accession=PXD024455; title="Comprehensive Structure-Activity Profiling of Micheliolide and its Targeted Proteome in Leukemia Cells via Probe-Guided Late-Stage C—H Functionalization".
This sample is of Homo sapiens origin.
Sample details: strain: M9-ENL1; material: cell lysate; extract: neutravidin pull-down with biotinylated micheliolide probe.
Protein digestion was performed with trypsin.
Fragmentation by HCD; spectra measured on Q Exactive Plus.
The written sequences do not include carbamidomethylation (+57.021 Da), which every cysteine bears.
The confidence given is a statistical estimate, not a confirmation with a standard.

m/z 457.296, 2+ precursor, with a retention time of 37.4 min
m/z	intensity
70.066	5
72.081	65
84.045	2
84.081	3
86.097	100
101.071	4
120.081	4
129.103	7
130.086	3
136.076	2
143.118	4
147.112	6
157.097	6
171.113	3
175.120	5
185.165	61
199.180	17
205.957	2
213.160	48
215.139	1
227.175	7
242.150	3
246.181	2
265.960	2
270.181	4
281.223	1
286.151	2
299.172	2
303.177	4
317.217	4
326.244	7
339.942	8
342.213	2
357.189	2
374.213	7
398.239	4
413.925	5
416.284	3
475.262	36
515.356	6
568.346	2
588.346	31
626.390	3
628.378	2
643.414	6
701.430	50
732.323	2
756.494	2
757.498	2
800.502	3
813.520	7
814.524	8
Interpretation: LVIITAGAR, probability 99%
Mods: none
Formula: C41H76N12O11
Calculated mass: 912.5757 Da
Share of listed intensity explained: 78%
Backbone bonds with an ion: 7 of 8
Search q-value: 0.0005
Observed mass: 912.577 Da
Order not shown by the fragments: G7-A8
Ion assignments: 72.081 -> imm V; 86.097 -> imm L/I; 175.120 -> y1; 185.165 -> a2; 199.180 -> internal II-CO; 213.160 -> b2; 215.139 -> internal IT; 227.175 -> internal II; 286.151 -> y3-NH3; 303.177 -> y3; 326.244 -> b3; 342.213 -> y7-H2O²⁺; 357.189 -> y4-NH3; 374.213 -> y4; 475.262 -> y5; 588.346 -> y6; 701.430 -> y7; 800.502 -> y8